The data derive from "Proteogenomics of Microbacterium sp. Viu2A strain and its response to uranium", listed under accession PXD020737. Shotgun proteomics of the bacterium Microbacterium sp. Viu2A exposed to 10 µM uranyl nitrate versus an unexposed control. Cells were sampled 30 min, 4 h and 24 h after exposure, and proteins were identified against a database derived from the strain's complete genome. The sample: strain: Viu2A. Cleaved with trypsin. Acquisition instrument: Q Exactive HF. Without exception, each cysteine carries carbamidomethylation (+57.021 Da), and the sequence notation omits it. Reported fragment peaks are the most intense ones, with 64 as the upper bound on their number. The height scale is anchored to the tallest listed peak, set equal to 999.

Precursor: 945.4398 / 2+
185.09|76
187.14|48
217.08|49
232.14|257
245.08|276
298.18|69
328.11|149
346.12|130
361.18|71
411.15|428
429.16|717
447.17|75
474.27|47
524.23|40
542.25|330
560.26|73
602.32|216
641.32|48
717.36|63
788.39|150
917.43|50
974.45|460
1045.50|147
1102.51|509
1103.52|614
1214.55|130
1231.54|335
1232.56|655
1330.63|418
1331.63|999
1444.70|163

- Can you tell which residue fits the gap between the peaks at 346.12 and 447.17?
  A difference of 101.05 is observed; it matches threonine (T), residue mass 101.05.

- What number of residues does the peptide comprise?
  18 residues in total.

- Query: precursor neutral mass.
  1888.865 Da, from (m/z − 1.00728) × 2.

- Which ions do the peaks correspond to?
  y2 232.14 | y3 361.18 | y4 474.27 | y5 602.32 | y6 717.36 | y7 788.39 | y8 917.43 | y9 974.45 | y10 1045.50 | y12 1231.54 | y13 1330.63 | b2 245.08 | b3 346.12 | b4 447.17 | b5 560.26 | b11 1102.51 | y12-NH3 1214.55 | b3-H2O 328.11 | b4-H2O 429.16 | b5-H2O 542.25 | b6-H2O 641.32 | a2 217.08 | b11 isotope 1103.52

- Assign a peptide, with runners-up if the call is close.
  DETTIVEGAGEADQIEGR
Posterior probability: 99%

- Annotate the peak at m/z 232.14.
  Ion: y2. m/z: 232.14. Corresponds to the last 2 residues (GR), charge 1+.

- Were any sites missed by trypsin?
  None present.